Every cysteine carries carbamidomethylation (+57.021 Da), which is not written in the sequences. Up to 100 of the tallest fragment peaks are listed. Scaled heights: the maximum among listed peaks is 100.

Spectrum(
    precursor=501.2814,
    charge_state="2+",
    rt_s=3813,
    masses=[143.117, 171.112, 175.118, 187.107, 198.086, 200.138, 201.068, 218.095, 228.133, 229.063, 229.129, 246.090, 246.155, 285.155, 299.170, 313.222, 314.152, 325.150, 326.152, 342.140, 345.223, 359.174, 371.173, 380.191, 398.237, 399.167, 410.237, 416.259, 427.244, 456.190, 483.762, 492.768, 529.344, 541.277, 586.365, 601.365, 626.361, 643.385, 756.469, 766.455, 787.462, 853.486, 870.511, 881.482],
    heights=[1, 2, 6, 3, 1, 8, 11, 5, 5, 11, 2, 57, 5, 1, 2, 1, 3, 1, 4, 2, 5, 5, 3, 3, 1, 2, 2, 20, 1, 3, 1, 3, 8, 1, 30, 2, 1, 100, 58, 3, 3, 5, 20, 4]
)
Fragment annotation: {"y1 +R": 175.118, "y2 +A": 246.155, "y3 +V": 345.223, "y4 +A": 416.259, "y5 +L": 529.344, "y6 +G": 586.365, "y7 +G": 643.385, "y8 +L": 756.469, "y9 +N": 870.511, "b2 +MN": 246.090, "b3 +L": 359.174, "y2-NH3": 229.129, "y7-NH3": 626.361, "y9-NH3": 853.486, "y9-NH3^2": 427.244, "b2-NH3": 229.063, "b4-NH3": 399.167, "b5-NH3": 456.190, "a2": 218.095, "precursor-NH3^2": 492.768, "internal-LG-CO": 143.117, "internal-LG": 171.112, "internal-NL-CO": 200.138, "internal-NL": 228.133, "internal-NLG": 285.155, "internal-GGLA": 299.170}
Candidate peptides: {"MNLGGLAVAR": "very high"}
Molecular formula: C42H76N14O12S
Share of listed intensity explained: 88%
Bonds covered: 9 of 9
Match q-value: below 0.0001
Protein: Transgelin-2 (TAGLN2, P37802)
Measured neutral mass: 1000.548 Da
Cleavage: one end was not made by the enzyme

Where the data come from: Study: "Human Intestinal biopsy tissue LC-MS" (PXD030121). Species of origin: Homo sapiens. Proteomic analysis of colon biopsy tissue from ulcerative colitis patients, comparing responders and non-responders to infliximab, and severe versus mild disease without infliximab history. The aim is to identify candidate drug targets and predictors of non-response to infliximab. Experimental condition: material: colon biopsy tissue; clinical group: severe ulcerative colitis; treatment: none (no infliximab history). Protein digestion was performed with trypsin. Mass spectrometer: Orbitrap Exploris 480. Fragmentation method: HCD.